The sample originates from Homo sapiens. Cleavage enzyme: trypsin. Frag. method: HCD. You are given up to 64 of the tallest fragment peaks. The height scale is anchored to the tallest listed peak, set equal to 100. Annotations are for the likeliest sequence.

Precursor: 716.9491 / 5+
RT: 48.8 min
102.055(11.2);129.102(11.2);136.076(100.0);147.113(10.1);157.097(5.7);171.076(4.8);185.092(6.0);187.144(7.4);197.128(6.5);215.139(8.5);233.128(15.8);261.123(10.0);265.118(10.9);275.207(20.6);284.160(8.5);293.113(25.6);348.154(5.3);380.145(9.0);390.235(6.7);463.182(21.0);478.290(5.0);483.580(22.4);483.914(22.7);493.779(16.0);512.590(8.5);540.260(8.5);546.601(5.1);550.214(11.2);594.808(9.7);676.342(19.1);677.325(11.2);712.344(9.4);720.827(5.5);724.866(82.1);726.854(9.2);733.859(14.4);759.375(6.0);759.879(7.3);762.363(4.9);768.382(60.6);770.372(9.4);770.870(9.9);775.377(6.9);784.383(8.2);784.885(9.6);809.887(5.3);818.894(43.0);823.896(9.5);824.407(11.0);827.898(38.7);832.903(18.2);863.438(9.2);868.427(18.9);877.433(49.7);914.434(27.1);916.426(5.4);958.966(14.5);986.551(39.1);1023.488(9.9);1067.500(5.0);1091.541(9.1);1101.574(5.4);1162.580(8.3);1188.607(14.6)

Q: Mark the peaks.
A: 102.055 imm. E; 129.102 y1-H2O; 136.076 imm. Y; 147.113 y1; 157.097 int. SP-CO; 185.092 int. SP; 187.144 a2; 197.128 b2-H2O; 215.139 b2; 233.128 int. PY-CO; 261.123 int. PY; 265.118 int. YE-CO; 275.207 y2; 284.160 b3-H2O; 293.113 int. YE; 348.154 int. SPY; 380.145 int. YES; 390.235 y3; 463.182 int. PYSD; 483.580 y12³⁺; 483.914 y12³⁺ 13C; 493.779 y8²⁺; 512.590 y13³⁺; 594.808 y10²⁺; 676.342 b12²⁺; 724.866 y12²⁺; 733.859 b13²⁺; 759.375 y13-H2O²⁺; 759.879 y13-H2O²⁺ 13C; 768.382 y13²⁺; 775.377 b14-H2O²⁺; 784.383 b14²⁺; 784.885 b14²⁺ 13C; 818.894 b15-H2O²⁺; 823.896 y14-H2O²⁺; 827.898 b15²⁺; 832.903 y14²⁺; 868.427 b16-H2O²⁺; 877.433 b16²⁺; 914.434 y15²⁺; 958.966 b17²⁺; 986.551 y8; 1023.488 b18²⁺; 1101.574 y9; 1188.607 y10

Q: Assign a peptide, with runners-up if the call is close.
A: ITSPDKPRPMPMDTSVYESPYSDPEELKDKK
Confidence in the match: 99%

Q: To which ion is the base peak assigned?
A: The ion imm. Y gives the peak at m/z 136.076; it corresponds to the immonium ion of tyrosine.

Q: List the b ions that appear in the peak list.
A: b2, b12, b13, b14, b15, b16, b17 and b18.

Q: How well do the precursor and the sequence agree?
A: Computed m/z 716.9495, giving -0.6 ppm error.

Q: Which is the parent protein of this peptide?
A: Tyrosine-protein kinase ZAP-70 (ZAP70, P43403), residues 299 to 329.